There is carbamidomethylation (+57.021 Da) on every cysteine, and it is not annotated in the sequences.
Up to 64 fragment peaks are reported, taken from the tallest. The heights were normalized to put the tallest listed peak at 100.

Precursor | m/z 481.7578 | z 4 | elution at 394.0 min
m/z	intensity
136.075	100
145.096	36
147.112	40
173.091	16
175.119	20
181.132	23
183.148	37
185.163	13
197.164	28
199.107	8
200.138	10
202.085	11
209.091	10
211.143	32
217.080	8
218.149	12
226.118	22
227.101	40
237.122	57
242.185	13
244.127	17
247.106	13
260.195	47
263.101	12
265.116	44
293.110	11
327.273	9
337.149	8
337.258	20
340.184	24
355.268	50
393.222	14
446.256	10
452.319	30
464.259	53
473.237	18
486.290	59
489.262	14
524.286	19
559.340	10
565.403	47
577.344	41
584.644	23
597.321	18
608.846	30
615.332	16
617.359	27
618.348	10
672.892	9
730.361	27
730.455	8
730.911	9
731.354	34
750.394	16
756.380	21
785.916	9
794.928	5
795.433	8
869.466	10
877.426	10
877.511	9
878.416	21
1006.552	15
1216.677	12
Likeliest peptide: ATYEDKPIEFIKDNLK [99%]
Mods: none | Chemical formula: C88H138N20O28 | Calculated mass: 1922.9989 Da | Precursor mass error: +1.6 ppm | Intensity explained: 29% | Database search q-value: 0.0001 | Measured neutral mass: 1923.002 Da | Residues whose order the peaks leave open: A1-T2, E4-D5, P7-I8, F10-I11, D13-N14
Annotation: 147.112 = y_1 | 260.195 = y_2 | 489.262 = y_4 | 617.359 = y_5 | 877.511 = y_7 | 1006.552 = y_8 | 1216.677 = y_10 | 608.846 = y_10^2+ | 672.892 = y_11^2+ | 794.928 = y_13^2+ | 584.644 = y_14^3+ | 173.091 = b_2 | 785.916 = y_13-H2O^2+ | 145.096 = a_2 | 340.184 = int PIE | 136.075 = Y immonium | 795.433 = y_13^2+ 13C
Further peaks fit a co-eluting peptide: LKDSPTNILAAFR (3+, m/z 482.61): 175.119 = y_1 | 242.185 = b_2 | 393.222 = y_3 | 464.259 = y_4 | 577.344 = y_5 | 756.380 = b_7 | 869.466 = b_8

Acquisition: Sample origin: Trichoplax sp. H2. Metaproteomics of whole Trichoplax H2 animals hosting two intracellular bacterial symbionts. Pooled samples of 10 or 30 individuals were analysed to characterise symbiont physiology. No experimental contrast between conditions is designed. Experimental condition: material: whole animals. Digestion enzyme: trypsin. MS2 spectra: HCD, acquired on Q Exactive.